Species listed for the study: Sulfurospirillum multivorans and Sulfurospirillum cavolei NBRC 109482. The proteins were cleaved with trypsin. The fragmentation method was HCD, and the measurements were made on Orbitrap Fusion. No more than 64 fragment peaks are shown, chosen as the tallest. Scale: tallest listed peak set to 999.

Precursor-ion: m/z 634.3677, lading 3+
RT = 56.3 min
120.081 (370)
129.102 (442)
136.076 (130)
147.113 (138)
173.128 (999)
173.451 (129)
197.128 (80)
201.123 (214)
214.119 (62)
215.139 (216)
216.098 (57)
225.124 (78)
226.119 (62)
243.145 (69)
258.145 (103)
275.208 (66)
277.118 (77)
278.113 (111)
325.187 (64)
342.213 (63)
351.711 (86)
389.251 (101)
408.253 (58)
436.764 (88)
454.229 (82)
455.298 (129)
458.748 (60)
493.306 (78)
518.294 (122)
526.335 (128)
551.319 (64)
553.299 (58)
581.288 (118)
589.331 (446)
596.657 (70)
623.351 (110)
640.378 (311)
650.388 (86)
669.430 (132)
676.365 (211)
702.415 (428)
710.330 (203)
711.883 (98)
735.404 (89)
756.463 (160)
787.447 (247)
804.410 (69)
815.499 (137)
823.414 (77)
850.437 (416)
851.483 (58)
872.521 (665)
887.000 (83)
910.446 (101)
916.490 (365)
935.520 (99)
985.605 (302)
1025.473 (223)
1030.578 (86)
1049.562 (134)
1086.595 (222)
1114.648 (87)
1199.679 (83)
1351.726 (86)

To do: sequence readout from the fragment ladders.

Precursor m/z = 634.3677, charge = 3+, neutral mass = 1900.081 Da.

y series, reading in from the C-terminus, initial value water plus a proton (19.018):
y1 147.113: +128.095 = K
y2 275.208: +128.095 = K
y3 389.251: +114.043 = N
y4 518.294: +129.043 = E
y5 589.331: +71.037 = A
y6 702.415: +113.084 = L/I
y7 815.499: +113.084 = L/I
y8 872.521: +57.022 = G
y9 985.605: +113.084 = L/I
y10 1114.648: +129.043 = E
From the last y ion to the intact peptide (MH+): 786.44 = an open gap

b series, read from the N-terminus, beginning at a proton (1.007):
b? 342.213: +341.206 = an open gap
b? 455.298: +113.085 = L/I
b? 526.335: +71.037 = A
b? 640.378: +114.043 = N
b? 787.447: +147.069 = F
b? 916.490: +129.043 = E
b? 1086.595: +170.105 = a mass that would fit A + V, or G + L/I
b? 1199.679: +113.084 = L/I

These steps get as far as <341.206>LANFELGLLAENKK, leaving the gaps open. Mass does not tell L from I, so L stands for either.

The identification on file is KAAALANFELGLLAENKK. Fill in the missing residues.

The gap of 341.206 is KAAA, calculated 341.206.
The peptide's calculated mass is 1900.078 Da.

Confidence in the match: 99%
What each peak is: 872.521 y8, 589.331 y5, 129.102 y1-H2O, 702.415 y6, 120.081 Imm-F, 916.490 b9, 640.378 b7, 985.605 y9, 787.447 b8, 1086.595 b11, 147.113 y1, 815.499 y7, 455.298 b5, 526.335 b6, 518.294 y4, 623.351 b7-NH3, 389.251 y3, 436.764 y8^2, 1114.648 y10, 351.711 y6^2, 1199.679 b12, 887.000 y17^2, 493.306 y9^2, 277.118 internal-FE, 243.145 internal-NK, 275.208 y2, 325.187 b4-NH3, 342.213 b4, 214.119 internal-AAA, 458.748 b9^2, 851.483 y16^2, 408.253 y7^2
Probable co-eluting peptide: IPAGVEVSVNGDLVEFKK/3 at m/z 634.35, with 551.319 y4, 650.388 y5, 935.520 y8, 1049.562 y9